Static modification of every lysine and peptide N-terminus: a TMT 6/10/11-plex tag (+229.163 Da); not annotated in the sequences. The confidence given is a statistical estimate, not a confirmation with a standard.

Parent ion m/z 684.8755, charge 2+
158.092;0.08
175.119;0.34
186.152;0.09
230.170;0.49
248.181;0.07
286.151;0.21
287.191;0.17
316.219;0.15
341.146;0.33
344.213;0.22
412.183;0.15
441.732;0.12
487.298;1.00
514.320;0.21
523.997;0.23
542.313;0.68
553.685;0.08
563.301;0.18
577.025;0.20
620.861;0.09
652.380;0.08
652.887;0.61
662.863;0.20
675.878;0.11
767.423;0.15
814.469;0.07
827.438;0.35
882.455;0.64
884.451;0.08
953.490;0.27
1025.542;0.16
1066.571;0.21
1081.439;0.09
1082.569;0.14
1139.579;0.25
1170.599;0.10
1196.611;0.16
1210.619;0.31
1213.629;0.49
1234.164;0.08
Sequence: GGPTPQDAIQR
Confidence: 0.99
Molecular formula: C55[13C]4H98N17[15N]O19; Calculated monoisotopic mass: 1367.7360 Da; Share of listed intensity explained: 63%; Cleavages seen: 8 of 10; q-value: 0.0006; Protein match: Charged multivesicular body protein 4B (CHMP4B, A0A8C0QE10); Protein positions: 18-28; Species: Canis lupus; Neutral mass: 1367.736 Da
Peak assignments:
- 487.298: y4
- 542.313: b4
- 882.455: b7
- 230.170: intact tag
- 827.438: y7
- 175.119: y1
- 341.146: int PQD
- 953.490: b8
- 344.213: b2
- 1066.571: b9
- 286.151: y2-NH3
- 514.320: a4
- 287.191: b1
- 1025.542: y9
- 767.423: b6
- 412.183: int PQDA
- 316.219: a2
- 1082.569: y10
- 675.878: precursor-H2O 2+
- 158.092: y1-NH3

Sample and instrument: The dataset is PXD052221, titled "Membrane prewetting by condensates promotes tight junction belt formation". The sample comes from Canis lupus familiaris. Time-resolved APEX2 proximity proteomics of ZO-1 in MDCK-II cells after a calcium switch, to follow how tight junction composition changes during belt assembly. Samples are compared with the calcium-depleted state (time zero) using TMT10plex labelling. Sample details: strain: MDCK-II. Proteins were digested with trypsin. The peptides were measured on Orbitrap Fusion Lumos.